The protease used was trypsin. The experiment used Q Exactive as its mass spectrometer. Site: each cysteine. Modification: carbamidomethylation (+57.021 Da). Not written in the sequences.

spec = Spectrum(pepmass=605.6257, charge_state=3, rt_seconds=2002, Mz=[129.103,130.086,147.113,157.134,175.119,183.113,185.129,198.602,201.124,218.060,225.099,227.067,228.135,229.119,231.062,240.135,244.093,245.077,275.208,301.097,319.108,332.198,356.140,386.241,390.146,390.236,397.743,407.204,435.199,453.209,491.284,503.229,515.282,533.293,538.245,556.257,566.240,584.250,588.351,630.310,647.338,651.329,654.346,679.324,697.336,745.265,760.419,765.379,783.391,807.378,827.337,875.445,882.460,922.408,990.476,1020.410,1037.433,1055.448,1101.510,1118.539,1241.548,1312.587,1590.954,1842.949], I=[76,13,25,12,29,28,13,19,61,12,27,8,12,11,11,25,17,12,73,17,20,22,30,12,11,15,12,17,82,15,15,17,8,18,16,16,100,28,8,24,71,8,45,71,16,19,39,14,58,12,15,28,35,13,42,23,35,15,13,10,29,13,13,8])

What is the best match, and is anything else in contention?
EVSHMLQDDLNEEKK
Estimated probability: 99%

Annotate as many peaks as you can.
566.240 = b5-18, 435.199 = b4-18, 129.103 = y1-18, 275.208 = y2, 679.324 = b6-18, 647.338 = y5, 201.124 = a2, 990.476 = y8, 760.419 = y6, 1037.433 = b9-18, 356.140 = SHM internal, 875.445 = y7, 584.250 = b5, 225.099 = SH internal, 147.113 = y1, 630.310 = y5-17, 533.293 = y4, 244.093 = QD internal, 556.257 = a5, 697.336 = b6, 1055.448 = b9, 453.209 = b4, 1101.510 = y9-17, 922.408 = b8-18, 130.086 = y1-17, 228.135 = LN internal, 807.378 = b7-18, 386.241 = y3-18, 229.119 = b2, 231.062 = DD internal, 1118.539 = y9, 515.282 = y4-18
Further peaks fit a co-eluting peptide: CGTALADDEVEYTDKK [z=3] - 218.060 = b2, 319.108 = b3, 390.146 = b4, 390.236 = y3, 491.284 = y4, 503.229 = b5, 654.346 = y5, 783.391 = y6, 882.460 = y7, 1241.548 = y10, 1312.587 = y11